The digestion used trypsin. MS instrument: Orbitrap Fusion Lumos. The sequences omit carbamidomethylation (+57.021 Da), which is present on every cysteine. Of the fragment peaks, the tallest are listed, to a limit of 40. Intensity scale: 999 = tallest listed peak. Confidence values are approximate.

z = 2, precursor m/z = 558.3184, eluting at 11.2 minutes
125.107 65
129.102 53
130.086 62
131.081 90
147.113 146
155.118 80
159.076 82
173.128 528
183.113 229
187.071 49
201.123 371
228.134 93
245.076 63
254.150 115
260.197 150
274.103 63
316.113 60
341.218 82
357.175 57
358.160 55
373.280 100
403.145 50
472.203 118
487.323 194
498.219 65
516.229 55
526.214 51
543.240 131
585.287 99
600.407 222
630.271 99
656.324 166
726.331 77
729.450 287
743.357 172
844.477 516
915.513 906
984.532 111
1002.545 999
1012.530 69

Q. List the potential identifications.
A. KEEEINILK 99%

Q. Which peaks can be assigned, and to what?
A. 129.102 = y1-H2O; 130.086 = y1-NH3; 147.113 = y1; 260.197 = y2; 341.218 = int(INI); 357.175 = int(EIN); 373.280 = y3; 487.323 = y4; 498.219 = b4-H2O; 516.229 = b4; 600.407 = y5; 726.331 = b6-NH3; 729.450 = y6; 743.357 = b6

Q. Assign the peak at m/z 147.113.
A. m/z 147.113 = y1; the last residue (K), charge 1+.

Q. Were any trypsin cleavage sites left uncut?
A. The chain stayed uncut after K1, which makes 1.

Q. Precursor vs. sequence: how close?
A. Against the calculated m/z of 558.3190, the error is -1.0 ppm.

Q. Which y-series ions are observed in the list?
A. y1, y2, y3, y4, y5 and y6.